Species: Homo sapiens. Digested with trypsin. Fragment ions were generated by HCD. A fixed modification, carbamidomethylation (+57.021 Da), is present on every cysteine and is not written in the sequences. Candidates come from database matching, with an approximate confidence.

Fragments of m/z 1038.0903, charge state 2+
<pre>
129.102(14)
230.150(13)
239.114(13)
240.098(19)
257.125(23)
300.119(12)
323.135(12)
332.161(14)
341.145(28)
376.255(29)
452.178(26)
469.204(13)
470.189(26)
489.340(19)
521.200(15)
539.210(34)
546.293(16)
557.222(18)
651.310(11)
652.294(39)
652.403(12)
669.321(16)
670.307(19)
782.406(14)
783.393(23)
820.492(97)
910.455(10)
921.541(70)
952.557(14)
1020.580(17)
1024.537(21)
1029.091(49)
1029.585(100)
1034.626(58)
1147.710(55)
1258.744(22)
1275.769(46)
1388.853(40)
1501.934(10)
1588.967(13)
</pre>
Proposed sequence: QQTESLLQLLTPAYITKK
How sure: secure, 99%
Runners-up: nothing close
Theoretical neutral mass: 2074.1674 Da
Intensity explained: 84%
Cleavages seen: 12 of 17
Species: Homo sapiens
Neutral mass: 2074.166 Da
Assignments:
376.255  y3 +TKK
489.340  y4 +I
652.403  y5 +Y
820.492  y7 +PA
921.541  y8 +T
1034.626  y9 +L
1147.710  y10 +L
1275.769  y11 +Q
1388.853  y12 +L
1501.934  y13 +L
1588.967  y14 +S
257.125  b2 +QQ
129.102  y1-H2O
1258.744  y11-NH3
239.114  b2-H2O
240.098  b2-NH3
341.145  b3-NH3
469.204  b4-H2O
470.189  b4-NH3
557.222  b5-NH3
669.321  b6-H2O
670.307  b6-NH3
782.406  b7-H2O
783.393  b7-NH3
910.455  b8-H2O
1024.537  b9-NH3
1029.091  precursor-H2O++
1029.585  precursor-NH3++
230.150  internal TK
332.161  internal PAY
546.293  internal PAYIT